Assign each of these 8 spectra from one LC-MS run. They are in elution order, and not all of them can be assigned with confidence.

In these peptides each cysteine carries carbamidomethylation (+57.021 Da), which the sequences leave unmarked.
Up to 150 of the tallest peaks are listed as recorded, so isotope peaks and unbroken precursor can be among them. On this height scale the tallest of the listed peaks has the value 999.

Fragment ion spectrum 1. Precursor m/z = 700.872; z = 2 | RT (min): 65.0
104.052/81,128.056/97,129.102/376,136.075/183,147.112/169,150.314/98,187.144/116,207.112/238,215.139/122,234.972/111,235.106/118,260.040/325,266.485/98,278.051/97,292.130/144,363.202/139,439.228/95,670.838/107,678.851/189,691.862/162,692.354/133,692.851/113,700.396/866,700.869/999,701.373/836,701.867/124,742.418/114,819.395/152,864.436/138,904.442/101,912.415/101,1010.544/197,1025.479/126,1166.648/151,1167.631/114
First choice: AYGVAEAVELTKK plus a sodium ion in place of a proton (+21.982 Da), site not determined - 0.90
Protein: Large ribosomal subunit protein uL1 (rplA, A0ABM5M3P5) | Precursor neutral mass: 1399.729 Da
What each peak is:
m/z 129.102: y1-H2O
m/z 136.075: imm Y
m/z 147.112: y1
m/z 207.112: a2
m/z 235.106: b2
m/z 292.130: b3
m/z 691.862: prec-H2O++
m/z 692.354: prec-NH3++
m/z 692.851: prec-NH3++ M+1
m/z 700.869: prec++
m/z 701.373: prec++ M+1
m/z 912.415: b9
m/z 1010.544: y9
m/z 1025.479: b10
m/z 1166.648: y11

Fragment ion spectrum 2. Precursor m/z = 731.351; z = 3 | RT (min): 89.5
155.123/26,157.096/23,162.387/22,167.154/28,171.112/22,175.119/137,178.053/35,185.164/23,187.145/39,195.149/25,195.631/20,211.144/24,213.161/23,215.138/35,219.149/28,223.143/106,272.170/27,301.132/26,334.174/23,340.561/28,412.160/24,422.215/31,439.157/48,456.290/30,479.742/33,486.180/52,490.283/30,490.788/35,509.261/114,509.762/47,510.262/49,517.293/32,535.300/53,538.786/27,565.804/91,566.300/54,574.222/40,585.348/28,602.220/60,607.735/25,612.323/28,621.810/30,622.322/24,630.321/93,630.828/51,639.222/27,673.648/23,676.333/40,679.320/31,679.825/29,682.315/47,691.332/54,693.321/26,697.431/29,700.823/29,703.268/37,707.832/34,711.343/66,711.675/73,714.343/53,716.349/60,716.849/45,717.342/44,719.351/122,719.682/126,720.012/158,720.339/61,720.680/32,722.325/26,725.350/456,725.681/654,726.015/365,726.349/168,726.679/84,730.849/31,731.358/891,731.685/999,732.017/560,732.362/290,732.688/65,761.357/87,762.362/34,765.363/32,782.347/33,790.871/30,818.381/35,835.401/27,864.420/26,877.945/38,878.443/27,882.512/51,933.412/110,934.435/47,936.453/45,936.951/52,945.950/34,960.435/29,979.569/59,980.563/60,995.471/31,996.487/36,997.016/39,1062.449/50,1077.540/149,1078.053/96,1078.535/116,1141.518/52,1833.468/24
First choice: no peptide assigned
Precursor neutral mass: 2191.031 Da

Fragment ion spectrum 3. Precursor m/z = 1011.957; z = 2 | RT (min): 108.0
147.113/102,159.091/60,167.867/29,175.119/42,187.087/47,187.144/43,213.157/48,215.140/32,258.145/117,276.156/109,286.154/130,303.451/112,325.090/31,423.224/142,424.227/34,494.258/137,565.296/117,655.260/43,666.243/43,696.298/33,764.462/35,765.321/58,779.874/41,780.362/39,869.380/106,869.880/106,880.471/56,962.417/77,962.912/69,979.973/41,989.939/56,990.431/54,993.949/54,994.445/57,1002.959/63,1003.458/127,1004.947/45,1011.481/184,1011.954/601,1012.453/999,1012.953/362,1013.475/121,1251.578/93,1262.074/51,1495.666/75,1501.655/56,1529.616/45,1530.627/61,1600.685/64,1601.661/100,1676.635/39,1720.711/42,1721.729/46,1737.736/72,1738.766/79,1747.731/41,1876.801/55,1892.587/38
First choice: VWNEDQGYETTLAAFEK + a sodium ion in place of a proton (+21.982 Da) (site open) - 0.90
Protein: Glyoxal/methylglyoxal reductase (BATR1942_14645, A0ABM5M157) | Precursor neutral mass: 2021.899 Da
What each peak is:
m/z 147.113: y1
m/z 159.091: imm W
m/z 187.144: int TL-CO
m/z 215.140: int TL
m/z 258.145: y2-H2O
m/z 276.156: y2
m/z 286.154: b2
m/z 423.224: y3
m/z 424.227: y3 M+1
m/z 494.258: y4
m/z 565.296: y5
m/z 869.380: y15++
m/z 869.880: y15++ M+1
m/z 880.471: y8
m/z 962.417: y16++
m/z 962.912: y16++ M+1
m/z 1002.959: prec-H2O++
m/z 1003.458: prec-NH3++
m/z 1011.954: prec++
m/z 1012.453: prec++ M+1
m/z 1012.953: prec++ M+2
m/z 1251.578: y11
m/z 1501.655: a13
m/z 1529.616: b13
m/z 1530.627: b13 M+1
m/z 1600.685: b14
m/z 1720.711: y15-NH3
m/z 1721.729: y15-NH3 M+1
m/z 1737.736: y15
m/z 1747.731: b15
m/z 1876.801: b16

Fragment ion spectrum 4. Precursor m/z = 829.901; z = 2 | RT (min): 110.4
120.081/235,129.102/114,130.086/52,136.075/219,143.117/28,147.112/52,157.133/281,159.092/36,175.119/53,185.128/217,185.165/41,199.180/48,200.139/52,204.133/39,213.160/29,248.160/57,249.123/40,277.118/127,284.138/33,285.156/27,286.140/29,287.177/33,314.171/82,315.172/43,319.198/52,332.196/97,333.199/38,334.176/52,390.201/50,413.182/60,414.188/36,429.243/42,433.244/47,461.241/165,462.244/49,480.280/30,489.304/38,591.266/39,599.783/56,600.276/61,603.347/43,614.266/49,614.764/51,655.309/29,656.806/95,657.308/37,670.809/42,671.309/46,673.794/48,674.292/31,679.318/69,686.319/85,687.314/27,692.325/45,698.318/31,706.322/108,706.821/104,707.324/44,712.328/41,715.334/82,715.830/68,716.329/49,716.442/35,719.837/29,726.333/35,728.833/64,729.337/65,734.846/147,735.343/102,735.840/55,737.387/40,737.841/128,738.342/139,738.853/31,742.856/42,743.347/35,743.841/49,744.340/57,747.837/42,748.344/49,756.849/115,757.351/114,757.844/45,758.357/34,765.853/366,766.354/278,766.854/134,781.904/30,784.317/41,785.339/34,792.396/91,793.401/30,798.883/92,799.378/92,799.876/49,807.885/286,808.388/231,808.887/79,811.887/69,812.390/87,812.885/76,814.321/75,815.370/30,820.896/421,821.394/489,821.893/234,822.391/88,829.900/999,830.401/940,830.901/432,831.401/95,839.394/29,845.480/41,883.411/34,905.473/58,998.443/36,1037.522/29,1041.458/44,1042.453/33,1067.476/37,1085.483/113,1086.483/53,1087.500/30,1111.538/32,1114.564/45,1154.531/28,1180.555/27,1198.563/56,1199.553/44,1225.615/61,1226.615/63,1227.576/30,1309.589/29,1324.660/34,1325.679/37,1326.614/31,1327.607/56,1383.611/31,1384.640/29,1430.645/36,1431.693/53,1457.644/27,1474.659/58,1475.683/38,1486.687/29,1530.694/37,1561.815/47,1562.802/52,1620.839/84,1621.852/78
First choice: AIFEISDEINGLATK, carrying a calcium ion in place of two protons (+37.947 Da) at an undetermined site - 0.90
Protein: Dihydrolipoamide acetyltransferase component of pyruvate dehydrogenase complex (BATR1942_05070, A0ABM5LW19) | Precursor neutral mass: 1657.787 Da
What each peak is:
m/z 120.081: imm F
m/z 129.102: y1-H2O
m/z 130.086: y1-NH3
m/z 147.112: y1
m/z 157.133: a2
m/z 185.128: b2
m/z 248.160: y2
m/z 285.156: int ING
m/z 319.198: y3
m/z 332.196: b3
m/z 333.199: b3 M+1
m/z 390.201: int IFE
m/z 433.244: a4
m/z 461.241: b4
m/z 462.244: b4 M+1
m/z 489.304: y5
m/z 591.266: y11-NH3++
m/z 599.783: y11++
m/z 603.347: y6
m/z 655.309: y12-H2O++
m/z 716.442: y7
m/z 728.833: y13-H2O++
m/z 729.337: y13-NH3++
m/z 737.841: y13++
m/z 738.342: y13++ M+1
m/z 814.321: b7
m/z 820.896: prec-H2O++
m/z 821.394: prec-NH3++
m/z 821.893: prec-NH3++ M+1
m/z 822.391: prec-NH3++ M+2
m/z 829.900: prec++
m/z 830.401: prec++ M+1
m/z 830.901: prec++ M+2
m/z 831.401: prec++ M+3
m/z 845.480: y8
m/z 998.443: y9
m/z 1067.476: y10-H2O
m/z 1085.483: y10
m/z 1086.483: y10 M+1
m/z 1180.555: y11-H2O
m/z 1198.563: y11
m/z 1309.589: y12-H2O
m/z 1327.607: y12
m/z 1457.644: y13-NH3
m/z 1474.659: y13

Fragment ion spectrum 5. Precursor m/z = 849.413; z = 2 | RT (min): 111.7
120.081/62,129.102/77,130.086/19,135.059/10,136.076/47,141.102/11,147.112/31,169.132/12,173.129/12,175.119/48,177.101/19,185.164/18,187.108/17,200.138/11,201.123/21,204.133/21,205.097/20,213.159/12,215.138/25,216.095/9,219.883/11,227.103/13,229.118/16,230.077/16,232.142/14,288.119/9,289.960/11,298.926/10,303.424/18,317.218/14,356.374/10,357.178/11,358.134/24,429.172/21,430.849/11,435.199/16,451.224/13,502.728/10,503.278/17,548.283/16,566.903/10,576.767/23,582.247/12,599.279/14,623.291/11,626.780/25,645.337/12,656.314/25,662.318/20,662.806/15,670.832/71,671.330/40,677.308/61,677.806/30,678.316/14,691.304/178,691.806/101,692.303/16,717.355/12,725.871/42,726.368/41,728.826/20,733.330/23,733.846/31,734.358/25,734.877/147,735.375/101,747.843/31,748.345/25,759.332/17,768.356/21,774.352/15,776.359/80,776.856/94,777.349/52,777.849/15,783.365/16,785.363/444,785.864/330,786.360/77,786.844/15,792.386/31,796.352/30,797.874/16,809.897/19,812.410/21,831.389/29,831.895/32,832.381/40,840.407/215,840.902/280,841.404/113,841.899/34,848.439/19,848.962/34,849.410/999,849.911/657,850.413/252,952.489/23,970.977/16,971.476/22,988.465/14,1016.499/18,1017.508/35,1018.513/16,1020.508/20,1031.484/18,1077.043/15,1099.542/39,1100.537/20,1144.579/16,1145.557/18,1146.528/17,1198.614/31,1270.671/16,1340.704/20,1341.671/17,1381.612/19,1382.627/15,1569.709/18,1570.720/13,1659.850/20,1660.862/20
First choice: NDQAAVFALGGLGEIGK with a calcium ion in place of two protons (+37.947 Da) (unlocalised) - 0.90
Protein: Ribonuclease J (rnj, A0ABM5LVU7) | Precursor neutral mass: 1696.811 Da
What each peak is:
m/z 120.081: imm F
m/z 129.102: y1-H2O
m/z 130.086: y1-NH3
m/z 147.112: y1
m/z 187.108: y2-NH3
m/z 204.133: y2
m/z 230.077: b2
m/z 317.218: y3
m/z 358.134: b3
m/z 429.172: b4
m/z 582.247: b6-NH3
m/z 599.279: b6
m/z 725.871: y15-H2O++
m/z 726.368: y15-H2O++ M+1
m/z 734.877: y15++
m/z 735.375: y15++ M+1
m/z 768.356: y8
m/z 792.386: y16++
m/z 840.407: prec-H2O++
m/z 840.902: prec-NH3++
m/z 841.404: prec-NH3++ M+1
m/z 841.899: prec-NH3++ M+2
m/z 849.410: prec++
m/z 849.911: prec++ M+1
m/z 850.413: prec++ M+2
m/z 952.489: y10
m/z 1099.542: y11
m/z 1100.537: y11 M+1
m/z 1198.614: y12
m/z 1340.704: y14
m/z 1381.612: b14

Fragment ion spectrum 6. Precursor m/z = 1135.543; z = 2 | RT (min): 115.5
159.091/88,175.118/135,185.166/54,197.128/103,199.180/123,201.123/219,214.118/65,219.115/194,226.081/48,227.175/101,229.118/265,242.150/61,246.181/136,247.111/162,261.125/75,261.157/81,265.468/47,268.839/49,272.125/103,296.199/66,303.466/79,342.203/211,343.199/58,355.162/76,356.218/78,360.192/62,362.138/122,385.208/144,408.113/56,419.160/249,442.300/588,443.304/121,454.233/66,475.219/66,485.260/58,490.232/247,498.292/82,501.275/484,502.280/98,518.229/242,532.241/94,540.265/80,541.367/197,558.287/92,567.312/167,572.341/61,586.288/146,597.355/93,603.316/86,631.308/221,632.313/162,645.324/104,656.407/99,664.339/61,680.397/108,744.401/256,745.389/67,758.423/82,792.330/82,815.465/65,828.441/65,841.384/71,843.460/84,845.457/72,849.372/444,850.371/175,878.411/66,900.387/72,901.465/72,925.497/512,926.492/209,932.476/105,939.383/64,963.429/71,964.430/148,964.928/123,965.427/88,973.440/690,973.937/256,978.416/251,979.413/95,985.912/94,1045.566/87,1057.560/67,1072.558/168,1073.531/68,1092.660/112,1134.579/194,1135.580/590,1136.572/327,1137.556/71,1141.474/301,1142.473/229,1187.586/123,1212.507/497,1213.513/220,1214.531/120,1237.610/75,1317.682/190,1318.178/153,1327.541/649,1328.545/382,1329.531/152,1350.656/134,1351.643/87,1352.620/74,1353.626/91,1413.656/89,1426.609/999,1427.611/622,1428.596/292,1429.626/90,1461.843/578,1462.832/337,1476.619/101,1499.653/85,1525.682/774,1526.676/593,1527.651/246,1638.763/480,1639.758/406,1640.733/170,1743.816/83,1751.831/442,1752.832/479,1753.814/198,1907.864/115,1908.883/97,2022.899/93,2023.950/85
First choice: M[+15.9949]VDGVLLVVDAYEGCMPQTR isolated at M+1 - 0.99
Formula: C96H157N25O32S3 | Bonds covered: 14 of 19 | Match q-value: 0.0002 | Protein: Large ribosomal subunit assembly factor BipA (bipA, A0ABM5LW21) | Precursor neutral mass: 2269.071 Da (M+1 peak)
What each peak is:
m/z 175.118: y1
m/z 219.115: a2
m/z 247.111: b2
m/z 272.125: int VDG
m/z 355.162: b4-CH4SO
m/z 362.138: b3
m/z 385.208: int DGVL
m/z 419.160: b4
m/z 454.233: b5-CH4SO
m/z 490.232: a5
m/z 501.275: y4
m/z 502.280: y4 M+1
m/z 518.229: b5
m/z 567.312: b6-CH4SO
m/z 603.316: a6
m/z 631.308: b6
m/z 632.313: b6 M+1
m/z 680.397: b7-CH4SO
m/z 744.401: b7
m/z 815.465: a8
m/z 843.460: b8
m/z 849.372: y7
m/z 850.371: y7 M+1
m/z 978.416: y8
m/z 979.413: y8 M+1
m/z 1057.560: b10
m/z 1141.474: y9
m/z 1142.473: y9 M+1
m/z 1212.507: y10
m/z 1213.513: y10 M+1
m/z 1327.541: y11
m/z 1328.545: y11 M+1
m/z 1426.609: y12
m/z 1427.611: y12 M+1
m/z 1525.682: y13
m/z 1526.676: y13 M+1
m/z 1638.763: y14
m/z 1639.758: y14 M+1
m/z 1751.831: y15
m/z 1752.832: y15 M+1

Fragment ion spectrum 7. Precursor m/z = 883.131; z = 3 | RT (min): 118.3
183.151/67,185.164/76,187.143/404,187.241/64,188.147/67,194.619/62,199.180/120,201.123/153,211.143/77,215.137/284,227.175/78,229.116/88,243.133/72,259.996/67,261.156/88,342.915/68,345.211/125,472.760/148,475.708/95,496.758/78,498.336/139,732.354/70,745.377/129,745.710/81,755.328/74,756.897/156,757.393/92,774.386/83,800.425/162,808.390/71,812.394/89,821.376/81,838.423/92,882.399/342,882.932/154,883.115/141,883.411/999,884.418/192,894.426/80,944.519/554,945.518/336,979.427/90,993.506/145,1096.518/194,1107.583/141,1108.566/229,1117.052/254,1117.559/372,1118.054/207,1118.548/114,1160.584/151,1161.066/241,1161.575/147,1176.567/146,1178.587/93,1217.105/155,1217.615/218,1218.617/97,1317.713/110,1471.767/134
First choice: TILSPGDEVILPGPIYPGYEPIIR, carrying a potassium ion in place of a proton (+37.956 Da) at an undetermined site - 0.40
Precursor neutral mass: 2646.371 Da
What each peak is:
m/z 187.143: a2
m/z 188.147: a2 M+1
m/z 199.180: int IL-CO
m/z 201.123: int LS
m/z 211.143: int LP
m/z 215.137: b2
m/z 227.175: int IL
m/z 229.116: int EV
m/z 472.760: y8++
m/z 498.336: y4
m/z 944.519: y8
m/z 945.518: y8 M+1
m/z 1107.583: y9
m/z 1108.566: y20-NH3++
m/z 1117.052: y20++
m/z 1117.559: y20++ M+1
m/z 1118.054: y20++ M+2
m/z 1118.548: y20++ M+3
m/z 1160.584: y21++
m/z 1176.567: b11
m/z 1217.105: y22++
m/z 1217.615: y22++ M+1
m/z 1317.713: y11
m/z 1471.767: y13

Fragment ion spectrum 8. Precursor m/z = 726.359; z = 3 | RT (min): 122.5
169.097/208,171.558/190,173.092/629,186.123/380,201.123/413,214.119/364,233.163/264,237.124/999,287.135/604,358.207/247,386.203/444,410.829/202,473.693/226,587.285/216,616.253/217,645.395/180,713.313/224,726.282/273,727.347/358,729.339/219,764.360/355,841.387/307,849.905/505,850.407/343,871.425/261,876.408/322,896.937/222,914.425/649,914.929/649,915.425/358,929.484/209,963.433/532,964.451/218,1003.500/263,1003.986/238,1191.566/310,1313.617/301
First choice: TANVELTKEDISFIDELFA + a sodium ion in place of a proton (+21.982 Da) (site open) - 0.90
Protein: IolS (BATR1942_17900, A0ABM5M2W5) | Precursor neutral mass: 2176.055 Da
What each peak is:
m/z 173.092: b2
m/z 186.123: int NV-CO
m/z 201.123: int IS
m/z 214.119: int NV
m/z 237.124: y2
m/z 287.135: b3
m/z 358.207: a4
m/z 386.203: b4
m/z 616.253: y5
m/z 729.339: y6
m/z 841.387: b15-NH3++
m/z 849.905: b15++
m/z 850.407: b15++ M+1
m/z 876.408: y7
m/z 914.425: b16++
m/z 914.929: b16++ M+1
m/z 915.425: b16++ M+2
m/z 963.433: y8
m/z 1191.566: y10

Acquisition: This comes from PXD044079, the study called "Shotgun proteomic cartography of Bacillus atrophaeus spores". Organism(s): Bacillus atrophaeus ATCC 9372. Experimental condition: strain: ATCC 9372; material: spores; extract: SDS-PAGE single band, trypsin digest. Peptides were generated by digestion with trypsin. Which instrument? Q Exactive HF.